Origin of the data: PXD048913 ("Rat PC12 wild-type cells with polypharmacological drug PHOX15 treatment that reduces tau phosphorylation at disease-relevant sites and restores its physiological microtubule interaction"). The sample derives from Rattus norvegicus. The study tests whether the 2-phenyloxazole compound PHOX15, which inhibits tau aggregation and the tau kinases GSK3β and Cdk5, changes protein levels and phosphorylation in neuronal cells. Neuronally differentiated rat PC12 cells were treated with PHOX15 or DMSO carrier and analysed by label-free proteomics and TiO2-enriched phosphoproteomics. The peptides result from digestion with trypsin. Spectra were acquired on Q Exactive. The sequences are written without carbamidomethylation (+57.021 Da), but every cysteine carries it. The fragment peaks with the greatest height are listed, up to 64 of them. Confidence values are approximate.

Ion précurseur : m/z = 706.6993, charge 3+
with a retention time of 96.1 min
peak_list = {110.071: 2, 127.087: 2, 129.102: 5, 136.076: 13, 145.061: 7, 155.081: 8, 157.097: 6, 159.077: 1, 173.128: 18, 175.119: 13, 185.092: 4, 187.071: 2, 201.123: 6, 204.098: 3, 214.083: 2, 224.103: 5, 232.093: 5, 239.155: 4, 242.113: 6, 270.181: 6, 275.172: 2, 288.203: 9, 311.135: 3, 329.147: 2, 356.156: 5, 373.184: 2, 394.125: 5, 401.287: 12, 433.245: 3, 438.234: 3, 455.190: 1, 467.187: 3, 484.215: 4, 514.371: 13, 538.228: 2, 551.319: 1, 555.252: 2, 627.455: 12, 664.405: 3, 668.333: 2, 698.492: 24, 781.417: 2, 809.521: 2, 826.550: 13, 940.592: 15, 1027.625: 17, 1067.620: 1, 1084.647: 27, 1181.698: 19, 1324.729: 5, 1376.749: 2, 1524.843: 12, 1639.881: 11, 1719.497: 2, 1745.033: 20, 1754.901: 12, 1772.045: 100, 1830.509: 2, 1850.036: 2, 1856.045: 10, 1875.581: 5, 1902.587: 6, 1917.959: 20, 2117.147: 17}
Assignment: SIYDDISSPGLGSTPLPSRR
Reliability: very likely, 90%
Other contenders: none in contention
Modifications: none; Calculated monoisotopic mass: 2117.0753 Da; Precursor mass error: +0.4 ppm; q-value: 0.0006; From protein: Nucleoporin NUP35 (Nup35, Q68FY1); Residues: 93-112; Species: Rattus norvegicus; Precursor neutral mass: 2117.076 Da
Matched peaks:
1917.959: y18
173.128: a2
136.076: Y immonium
175.119: y1
1524.843: y15
1754.901: y17
1639.881: y16
201.123: b2
1324.729: y13
Further peaks fit a co-eluting peptide: SGSPGSNQALLLLR (2+), giving b2 145.061, b3 232.093, y2 288.203, b4 329.147, y3 401.287, y4 514.371, y5 627.455, y6 698.492, y7 826.550, y8 940.592, y9 1027.625, y10 1084.647, y11 1181.698